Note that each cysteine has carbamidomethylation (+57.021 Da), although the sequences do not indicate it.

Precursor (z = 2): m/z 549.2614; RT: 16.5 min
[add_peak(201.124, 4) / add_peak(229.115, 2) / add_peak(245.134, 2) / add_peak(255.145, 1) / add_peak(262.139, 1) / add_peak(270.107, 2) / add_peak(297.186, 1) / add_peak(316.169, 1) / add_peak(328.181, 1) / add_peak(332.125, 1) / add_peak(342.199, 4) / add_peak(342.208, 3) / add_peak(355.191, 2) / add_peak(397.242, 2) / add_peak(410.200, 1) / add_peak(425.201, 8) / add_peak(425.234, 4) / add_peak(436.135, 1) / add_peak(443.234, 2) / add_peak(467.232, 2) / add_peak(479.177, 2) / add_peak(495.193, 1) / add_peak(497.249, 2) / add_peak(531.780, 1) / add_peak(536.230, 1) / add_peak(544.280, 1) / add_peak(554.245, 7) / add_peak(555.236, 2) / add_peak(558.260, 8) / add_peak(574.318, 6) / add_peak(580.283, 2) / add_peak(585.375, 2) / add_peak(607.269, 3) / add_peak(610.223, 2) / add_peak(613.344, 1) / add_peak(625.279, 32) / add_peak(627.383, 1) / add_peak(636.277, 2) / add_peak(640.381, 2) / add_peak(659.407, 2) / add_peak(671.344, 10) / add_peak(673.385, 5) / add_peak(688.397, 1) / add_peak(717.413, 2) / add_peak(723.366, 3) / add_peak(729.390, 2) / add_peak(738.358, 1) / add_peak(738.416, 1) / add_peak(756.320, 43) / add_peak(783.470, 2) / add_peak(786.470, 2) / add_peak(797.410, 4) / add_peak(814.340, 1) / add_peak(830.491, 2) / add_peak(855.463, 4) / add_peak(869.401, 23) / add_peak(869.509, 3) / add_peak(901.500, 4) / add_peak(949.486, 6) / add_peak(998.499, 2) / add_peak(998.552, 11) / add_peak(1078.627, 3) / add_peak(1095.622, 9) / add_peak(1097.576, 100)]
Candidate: DLLMAEYDK (confidence 99%)
PTMs: none | Elemental formula: C48H76N10O17S | Calculated monoisotopic mass: 1096.5111 Da | Precursor mass error: -2.6 ppm | Intensity explained: 37% | Protein: 2-alkenal reductase (Amuc_0669, B2UPX1) | Position in protein: 362-370 | Organism: Akkermansia muciniphila
Ion assignments: a2 201.12, b2 229.12, y2 262.14, int(LMA) 316.17, int(MAE) 332.13, b3 342.20, y3 425.20, int(AEYD) 479.18, y4-H2O 536.23, b5 544.28, y4 554.25, y5-H2O 607.27, y5 625.28, y6 756.32, y7 869.40

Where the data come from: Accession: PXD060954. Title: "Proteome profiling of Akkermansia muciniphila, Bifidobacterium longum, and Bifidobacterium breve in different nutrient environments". Organism: Akkermansia muciniphila ATCC BAA-835. Experimental condition: strain: ATCC BAA-835; treatment: monoculture; medium: BHI base medium; material: cell pellet; time: 24 h. The digestion used trypsin. Tandem mass spectra were obtained on timsTOF Pro.